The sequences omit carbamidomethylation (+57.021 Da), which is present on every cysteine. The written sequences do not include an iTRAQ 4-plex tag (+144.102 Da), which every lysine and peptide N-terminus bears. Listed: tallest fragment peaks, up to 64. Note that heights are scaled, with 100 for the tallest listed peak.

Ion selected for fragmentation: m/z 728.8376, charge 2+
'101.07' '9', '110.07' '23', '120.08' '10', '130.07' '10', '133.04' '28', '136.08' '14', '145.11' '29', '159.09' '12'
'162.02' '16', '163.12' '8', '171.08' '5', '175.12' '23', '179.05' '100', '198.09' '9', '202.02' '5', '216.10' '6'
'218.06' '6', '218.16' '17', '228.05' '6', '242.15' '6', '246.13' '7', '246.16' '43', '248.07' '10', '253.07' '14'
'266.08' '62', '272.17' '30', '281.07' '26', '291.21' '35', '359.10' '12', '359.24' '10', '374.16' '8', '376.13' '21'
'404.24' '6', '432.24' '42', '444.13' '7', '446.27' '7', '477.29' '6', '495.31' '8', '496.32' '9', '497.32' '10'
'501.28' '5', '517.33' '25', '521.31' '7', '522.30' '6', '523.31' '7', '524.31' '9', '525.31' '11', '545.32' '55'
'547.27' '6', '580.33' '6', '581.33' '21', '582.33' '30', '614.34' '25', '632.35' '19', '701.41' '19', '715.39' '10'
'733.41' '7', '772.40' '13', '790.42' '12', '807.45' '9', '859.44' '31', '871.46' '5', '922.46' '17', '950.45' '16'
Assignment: TWLSTGCIQSC - almost certain, 99%
Elemental formula: C58[13C]3H97N16[15N]O20S2
Matched intensity: 56%
Cleavages seen: 9 of 10
Termini: one end was not made by the enzyme
Fragment annotation:
101.07  immonium Q
133.04  immonium C(cam)
145.11  cleaved tag
159.09  immonium W
179.05  y1
198.09  QS-H2O internal
216.10  QS internal
218.06  GC internal
218.16  a1
242.15  IQ internal
246.16  b1
248.07  y2-H2O
266.08  y2
376.13  y3-H2O
404.24  a2
432.24  b2
517.33  a3
545.32  b3
614.34  b4-H2O
632.35  b4
715.39  b5-H2O
733.41  b5
772.40  b6-H2O
790.42  b6
922.46  a7
950.45  b7

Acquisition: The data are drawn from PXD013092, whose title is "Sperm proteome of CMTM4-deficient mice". Taxon: Mus musculus. Recorded for this sample: material: sperm; itraq mix: Cmtm4 knockout and wild type. The proteins underwent trypsin digestion. Instrument | Q Exactive.